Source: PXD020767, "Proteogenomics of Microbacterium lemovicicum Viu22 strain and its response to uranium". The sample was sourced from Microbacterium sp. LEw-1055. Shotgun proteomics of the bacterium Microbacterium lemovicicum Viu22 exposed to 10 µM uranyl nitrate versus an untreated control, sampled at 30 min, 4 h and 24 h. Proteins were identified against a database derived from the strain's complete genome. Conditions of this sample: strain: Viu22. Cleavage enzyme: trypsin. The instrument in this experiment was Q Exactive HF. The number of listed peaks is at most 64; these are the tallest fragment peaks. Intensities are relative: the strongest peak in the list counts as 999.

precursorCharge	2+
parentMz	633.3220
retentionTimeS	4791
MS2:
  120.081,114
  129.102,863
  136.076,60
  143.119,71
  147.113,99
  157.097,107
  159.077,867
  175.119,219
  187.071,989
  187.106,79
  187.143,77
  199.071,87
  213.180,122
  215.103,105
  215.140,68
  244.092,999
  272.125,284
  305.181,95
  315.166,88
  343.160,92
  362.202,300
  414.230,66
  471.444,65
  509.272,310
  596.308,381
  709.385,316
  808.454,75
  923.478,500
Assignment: DAGVDVLSFGGTK [secure]
Molecular formula: C55H88N14O20; Calculated mass: 1264.6299 Da; Share of listed intensity explained: 89%; Cleavages seen: 10 of 12; Observed mass: 1264.629 Da; Residues whose order the peaks leave open: D1-A2, G11-T12
Fragment matches:
imm. F 120.081
y1-H2O 129.102
y1 147.113
int(GV) 157.097
a2 159.077
b2 187.071
int(VD-CO) 187.106
int(VD) 215.103
b3 244.092
int(GVD) 272.125
y3 305.181
a4 315.166
b4 343.160
y4 362.202
y5 509.272
y6 596.308
y7 709.385
y8 808.454
y9 923.478